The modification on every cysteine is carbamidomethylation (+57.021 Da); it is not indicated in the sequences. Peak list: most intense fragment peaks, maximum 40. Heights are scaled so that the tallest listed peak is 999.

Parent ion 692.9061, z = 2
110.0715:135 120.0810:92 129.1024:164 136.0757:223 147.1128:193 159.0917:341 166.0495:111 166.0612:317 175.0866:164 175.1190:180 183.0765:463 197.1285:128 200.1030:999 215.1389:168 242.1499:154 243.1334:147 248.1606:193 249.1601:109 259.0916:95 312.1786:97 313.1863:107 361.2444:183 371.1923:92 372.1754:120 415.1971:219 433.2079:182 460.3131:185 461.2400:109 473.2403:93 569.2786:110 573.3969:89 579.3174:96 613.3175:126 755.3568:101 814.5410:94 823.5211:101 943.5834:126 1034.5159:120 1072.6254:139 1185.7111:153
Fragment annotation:
129.1024: y1-H2O
147.1128: y1
183.0765: b2-NH3
197.1285: LT-H2O internal
200.1030: b2
215.1389: LT internal
242.1499: QL internal
243.1334: LE internal
248.1606: y2
259.0916: EE internal
313.1863: b3
361.2444: y3
371.1923: QLE internal
372.1754: LEE internal
460.3131: y4
573.3969: y5
814.5410: y7
943.5834: y8
1072.6254: y9
1185.7111: y10
Ranked matches:
1) AQLEELQIVLTK (secure, 99%)
Modifications: none
Formula: C62H109N15O20
Theoretical neutral mass: 1383.7973 Da
Matched intensity: 57%
Cleavages seen: 9 of 11
Observed mass: 1383.798 Da
Residues the ladder does not order: A1-Q2, L6-Q7

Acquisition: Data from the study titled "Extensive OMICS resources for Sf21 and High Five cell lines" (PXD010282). The study covers Spodoptera frugiperda and Trichoplusia ni. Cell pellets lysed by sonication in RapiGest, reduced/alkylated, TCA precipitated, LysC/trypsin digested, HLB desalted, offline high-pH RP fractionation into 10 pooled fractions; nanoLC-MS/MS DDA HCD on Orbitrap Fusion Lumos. Enzymatic digestion was performed using trypsin. Note that fragments of known charge are reported as if singly charged.